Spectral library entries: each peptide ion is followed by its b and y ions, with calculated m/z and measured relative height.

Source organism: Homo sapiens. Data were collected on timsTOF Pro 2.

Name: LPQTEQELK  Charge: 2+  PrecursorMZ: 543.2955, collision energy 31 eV
211.144 (13%) = b2
260.197 (49%) = y2
339.203 (17%) = b3
389.239 (24%) = y3
440.250 (21%) = b4
517.298 (22%) = y4
569.293 (15%) = b5
646.341 (53%) = y5
697.352 (17%) = b6
747.388 (100%) = y6
826.394 (57%) = b7
875.447 (75%) = y7
939.478 (16%) = b8
972.500 (40%) = y8

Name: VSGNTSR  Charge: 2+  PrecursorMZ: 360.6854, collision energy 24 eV
262.151 (19%) = y2
363.199 (20%) = y3
477.242 (12%) = y4
534.263 (60%) = y5
621.295 (100%) = y6

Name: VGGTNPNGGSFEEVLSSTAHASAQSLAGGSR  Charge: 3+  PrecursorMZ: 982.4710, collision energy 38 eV
429.209 (63%) = b5
571.289 (100%) = y12^2+
647.347 (100%) = y7
800.906 (42%) = y17^2+
841.380 (23%) = b10
933.475 (83%) = y10
971.451 (67%) = b20^2+
1096.533 (98%) = y22^2+
1141.571 (54%) = y12
1259.102 (65%) = y26^2+